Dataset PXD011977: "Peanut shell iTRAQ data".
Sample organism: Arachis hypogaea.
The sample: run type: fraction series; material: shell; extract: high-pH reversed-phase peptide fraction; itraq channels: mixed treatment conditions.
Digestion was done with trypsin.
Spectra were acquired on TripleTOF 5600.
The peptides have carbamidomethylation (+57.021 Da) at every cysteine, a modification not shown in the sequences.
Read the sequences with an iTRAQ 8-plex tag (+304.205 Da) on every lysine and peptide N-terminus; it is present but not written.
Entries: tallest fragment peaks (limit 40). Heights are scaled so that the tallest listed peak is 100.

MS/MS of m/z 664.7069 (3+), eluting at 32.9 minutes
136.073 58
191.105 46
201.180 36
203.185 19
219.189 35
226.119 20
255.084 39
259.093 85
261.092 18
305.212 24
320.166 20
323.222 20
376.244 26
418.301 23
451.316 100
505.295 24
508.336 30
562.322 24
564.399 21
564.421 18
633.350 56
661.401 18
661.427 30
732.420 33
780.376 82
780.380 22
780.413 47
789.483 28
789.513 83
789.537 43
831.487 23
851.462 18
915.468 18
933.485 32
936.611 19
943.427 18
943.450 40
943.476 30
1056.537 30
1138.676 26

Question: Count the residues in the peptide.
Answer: Peptide length = 12 residues.

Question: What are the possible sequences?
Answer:
1. AEGAM(ox)YLFPQIK (confidence 99%)

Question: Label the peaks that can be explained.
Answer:
136.073	imm(Y)
305.212	cleaved tag
376.244	b1
451.316	y1
505.295	b2
562.322	b3
564.399	y2
633.350	b4
780.380	b5
789.513	y4
943.450	b6
1056.537	b7

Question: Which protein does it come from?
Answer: alanine transaminase (Ahy_A02g009562, A0A445EHH3), residues 464 to 475 (shared; other genes: 1).

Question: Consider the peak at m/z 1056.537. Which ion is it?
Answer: Ion: b7. m/z: 1056.537. Corresponds to the first 7 residues (AEGAMYL), charge 1+.

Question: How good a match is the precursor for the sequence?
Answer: Error in ppm: -1.1 (calculated m/z 664.7077).

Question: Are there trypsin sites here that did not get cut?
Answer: None.